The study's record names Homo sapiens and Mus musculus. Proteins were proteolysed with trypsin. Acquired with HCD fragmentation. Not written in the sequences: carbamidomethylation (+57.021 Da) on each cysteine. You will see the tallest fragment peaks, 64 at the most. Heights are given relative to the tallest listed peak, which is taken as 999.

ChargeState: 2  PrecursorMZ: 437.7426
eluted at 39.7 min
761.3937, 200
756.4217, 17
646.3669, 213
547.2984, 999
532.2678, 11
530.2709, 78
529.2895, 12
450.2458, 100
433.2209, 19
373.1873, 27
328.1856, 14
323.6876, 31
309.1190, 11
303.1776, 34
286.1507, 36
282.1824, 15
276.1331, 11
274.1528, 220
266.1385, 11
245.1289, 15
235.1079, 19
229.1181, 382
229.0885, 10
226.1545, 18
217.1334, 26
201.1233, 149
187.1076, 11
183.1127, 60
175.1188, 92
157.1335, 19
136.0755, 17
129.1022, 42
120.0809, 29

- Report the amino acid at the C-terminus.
  R, that is, arginine.

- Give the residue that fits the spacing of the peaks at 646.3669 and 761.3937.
  Delta = 115.0268; match: aspartate (D) (residue mass 115.0269).

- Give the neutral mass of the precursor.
  Multiplying (m/z − 1.00728) by 2 gives a neutral mass of 873.471 Da.

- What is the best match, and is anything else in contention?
  LDVPFQR
Probability correct: 99%
Could also be: nothing close

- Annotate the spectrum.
  imm F 120.0809, y1 175.1188, a2 201.1233, internal PF-CO 217.1334, b2 229.1181, internal PF 245.1289, y4^2 274.1528, internal FQ 276.1331, y2-NH3 286.1507, y2 303.1776, y5^2 323.6876, b3 328.1856, internal PFQ 373.1873, y3-NH3 433.2209, y3 450.2458, y4-H2O 529.2895, y4-NH3 530.2709, y4 547.2984, y5 646.3669, y6 761.3937

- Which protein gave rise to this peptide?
  Lysophospholipase D GDPD1 (Gdpd1, Q9CRY7, Mus musculus), residues 116 to 122.

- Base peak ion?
  The ion y4 gives the peak at m/z 547.2984; it corresponds to the last 4 residues (PFQR), charge 1+.